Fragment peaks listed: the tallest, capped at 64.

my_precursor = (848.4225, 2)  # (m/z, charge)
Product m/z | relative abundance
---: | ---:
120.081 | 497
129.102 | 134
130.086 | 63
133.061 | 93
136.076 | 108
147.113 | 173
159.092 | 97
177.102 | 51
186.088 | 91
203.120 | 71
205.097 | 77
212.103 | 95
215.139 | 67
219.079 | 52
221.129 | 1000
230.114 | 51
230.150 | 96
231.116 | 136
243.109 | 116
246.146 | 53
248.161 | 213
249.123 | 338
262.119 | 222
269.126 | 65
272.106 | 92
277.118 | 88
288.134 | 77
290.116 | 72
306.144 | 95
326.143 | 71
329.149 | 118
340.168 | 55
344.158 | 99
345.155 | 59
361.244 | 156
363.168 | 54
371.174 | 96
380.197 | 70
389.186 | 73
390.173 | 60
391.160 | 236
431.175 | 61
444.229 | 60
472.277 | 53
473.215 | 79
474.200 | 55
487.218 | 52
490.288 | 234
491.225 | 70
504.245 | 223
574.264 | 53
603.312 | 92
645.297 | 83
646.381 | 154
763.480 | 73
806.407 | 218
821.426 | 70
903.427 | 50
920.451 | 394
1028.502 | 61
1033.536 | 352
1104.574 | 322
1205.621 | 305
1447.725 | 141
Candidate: TFGGQTALNC[Carbamidomethyl]GVELTK [99%]
Formula: C72H118N20O25S
Theoretical neutral mass: 1694.8298 Da
Share of listed intensity explained: 76%
Bonds covered: 13 of 15
Protein match: Multifunctional protein CAD (CAD, P27708)
Protein positions: 475-490
Taxon: Homo sapiens
Neutral mass: 1694.830 Da
Order taken from the database: T1-F2, G11-V12
Peak assignments: imm(F) at 120.081, y1-18 at 129.102, y1-17 at 130.086, y1 at 147.113, internal FG-28 at 177.102, internal GQ at 186.088, internal FG at 205.097, internal QT-18 at 212.103, internal LT at 215.139, a2 at 221.129, internal QT at 230.114, y2-18 at 230.150, b2-18 at 231.116, internal GGQ at 243.109, y2 at 248.161, b2 at 249.123, internal FGG at 262.119, b3-18 at 288.134, b3 at 306.144, internal GGQT at 344.158, b4-18 at 345.155, y3 at 361.244, b4 at 363.168, internal NC[Carbamidomethyl]GV at 431.175, y4-18 at 472.277, b5-18 at 473.215, b5-17 at 474.200, y4 at 490.288, b5 at 491.225, b6-18 at 574.264, y11^2 at 603.312, b7-18 at 645.297, y6 at 646.381, y7 at 806.407, y8-17 at 903.427, y8 at 920.451, y9 at 1033.536, y10 at 1104.574, y11 at 1205.621, y14 at 1447.725

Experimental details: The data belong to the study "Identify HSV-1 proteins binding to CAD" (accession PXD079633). Sample: Homo sapiens. Experimental condition: strain: HEK293T; material: cell lysate; genotype: overexpression of Flag-tagged CAD; treatment: HSV-1 infection. Digested with trypsin. Note that the data were acquired on Q Exactive with HCD fragmentation.